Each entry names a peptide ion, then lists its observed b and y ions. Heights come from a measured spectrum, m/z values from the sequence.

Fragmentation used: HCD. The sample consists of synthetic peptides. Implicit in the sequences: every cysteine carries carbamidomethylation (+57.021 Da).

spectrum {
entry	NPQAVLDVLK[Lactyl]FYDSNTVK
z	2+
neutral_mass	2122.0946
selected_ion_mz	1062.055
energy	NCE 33
1) 147.113 / 20 y1
2) 212.103 / 20 b2
3) 246.181 / 8 y2
4) 340.162 / 72 b3
5) 347.229 / 14 y3
6) 411.199 / 100 b4
7) 461.272 / 23 y4
8) 510.267 / 50 b5
9) 548.304 / 57 y5
10) 623.351 / 14 b6
11) 663.331 / 35 y6
12) 738.378 / 19 b7
13) 826.394 / 42 y7
14) 837.446 / 14 b8
15) 950.531 / 6 b9
16) 973.463 / 77 y8
17) 1005.033 / 8 y17++
18) 1173.579 / 59 y9
19) 1286.663 / 47 y10
20) 1385.731 / 29 y11
21) 1500.758 / 57 y12
22) 1613.842 / 65 y13
23) 1712.911 / 23 y14
24) 1783.948 / 22 y15
}

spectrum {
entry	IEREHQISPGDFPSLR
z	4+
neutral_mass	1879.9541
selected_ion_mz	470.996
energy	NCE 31
1) 175.119 / 48 y1
2) 236.648 / 36 y4++
3) 243.134 / 28 b2
4) 288.203 / 12 y2
5) 375.235 / 100 y3
6) 383.200 / 5 b10+++
7) 397.201 / 21 b6++
8) 453.743 / 9 b7++
9) 470.565 / 3 b12+++
10) 472.288 / 91 y4
11) 488.248 / 16 y9++
12) 497.259 / 40 b8++
13) 545.786 / 1 b9++
14) 574.296 / 10 b10++
15) 619.356 / 9 y5
16) 631.810 / 44 b11++
17) 665.337 / 13 b5
18) 705.344 / 7 b12++
19) 734.383 / 1 y6
20) 793.395 / 5 b6
21) 906.479 / 14 b7
22) 975.489 / 4 y9
23) 993.511 / 8 b8
24) 1216.632 / 1 y11
25) 1262.612 / 3 b11
}

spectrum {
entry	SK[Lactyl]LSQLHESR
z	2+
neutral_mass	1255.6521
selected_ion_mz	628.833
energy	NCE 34
1) 175.119 / 18 y1
2) 262.151 / 22 y2
3) 288.155 / 74 b2
4) 385.201 / 1 y6++
5) 391.194 / 14 y3
6) 401.239 / 23 b3
7) 428.717 / 7 y7++
8) 485.259 / 8 y8++
9) 488.271 / 3 b4
10) 528.253 / 31 y4
11) 585.317 / 5 y9++
12) 616.330 / 1 b5
13) 641.337 / 22 y5
14) 729.414 / 3 b6
15) 769.395 / 17 y6
16) 856.427 / 92 y7
17) 866.473 / 4 b7
18) 969.511 / 100 y8
19) 995.516 / 3 b8
}

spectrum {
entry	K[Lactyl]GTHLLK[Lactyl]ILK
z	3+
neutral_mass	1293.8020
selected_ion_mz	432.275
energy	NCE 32
1) 147.113 / 100 y1
2) 187.144 / 14 y3++
3) 248.629 / 13 b4++
4) 258.145 / 10 b2
5) 260.197 / 38 y2
6) 305.171 / 11 b5++
7) 359.193 / 12 b3
8) 361.713 / 13 b6++
9) 373.281 / 4 y3
10) 461.771 / 20 b7++
11) 468.816 / 9 y7++
12) 496.251 / 38 b4
13) 519.340 / 16 y8++
14) 547.850 / 29 y9++
15) 573.397 / 58 y4
16) 609.336 / 19 b5
17) 686.481 / 38 y5
18) 722.420 / 26 b6
19) 799.565 / 30 y6
20) 922.536 / 9 b7
21) 936.624 / 5 y7
22) 1035.620 / 8 b8
}

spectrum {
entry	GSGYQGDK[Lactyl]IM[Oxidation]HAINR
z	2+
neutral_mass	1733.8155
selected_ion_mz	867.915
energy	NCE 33
1) 175.119 / 46 y1
2) 289.162 / 47 y2
3) 365.146 / 24 b4
4) 402.246 / 52 y3
5) 473.283 / 94 y4
6) 493.204 / 12 b5
7) 610.342 / 84 y5
8) 621.817 / 16 y10++
9) 757.377 / 59 y6
10) 795.888 / 23 y13++
11) 870.461 / 25 y7
12) 1070.578 / 18 y8
13) 1185.604 / 17 y9
14) 1242.626 / 100 y10
15) 1370.685 / 32 y11
}